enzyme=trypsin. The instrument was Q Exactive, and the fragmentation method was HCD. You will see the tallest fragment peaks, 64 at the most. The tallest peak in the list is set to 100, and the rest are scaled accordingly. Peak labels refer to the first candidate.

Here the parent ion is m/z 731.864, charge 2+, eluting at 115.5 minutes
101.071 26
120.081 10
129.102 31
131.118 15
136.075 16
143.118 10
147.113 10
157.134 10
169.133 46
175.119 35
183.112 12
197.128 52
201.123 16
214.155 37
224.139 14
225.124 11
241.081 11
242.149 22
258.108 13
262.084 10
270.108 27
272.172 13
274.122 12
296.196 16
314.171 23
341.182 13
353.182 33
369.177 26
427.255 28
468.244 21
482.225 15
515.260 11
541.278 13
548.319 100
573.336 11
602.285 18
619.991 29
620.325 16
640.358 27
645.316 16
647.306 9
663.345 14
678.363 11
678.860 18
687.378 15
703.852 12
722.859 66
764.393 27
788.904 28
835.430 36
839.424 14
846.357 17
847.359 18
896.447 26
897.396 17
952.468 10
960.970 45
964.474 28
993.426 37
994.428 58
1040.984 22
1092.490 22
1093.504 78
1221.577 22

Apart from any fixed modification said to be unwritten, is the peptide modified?
No, none to report.

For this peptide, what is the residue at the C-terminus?
Arginine (R).

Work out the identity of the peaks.
  175.119 y1
  548.319 y4
  663.345 y5
  764.393 y6
  835.430 y7
  964.474 y8
  1221.577 y10
  242.149 b2
  602.285 y10-18(2+)
  224.139 b2-18
  225.124 b2-17
  353.182 b3-17
  482.225 b4-17
  897.396 b8-18
  101.071 a1
  214.155 a2
  722.859 parent-18(2+)
  258.108 internal QE
  136.075 immonium Y

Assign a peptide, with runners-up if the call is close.
QLQEEATDPLYR, confident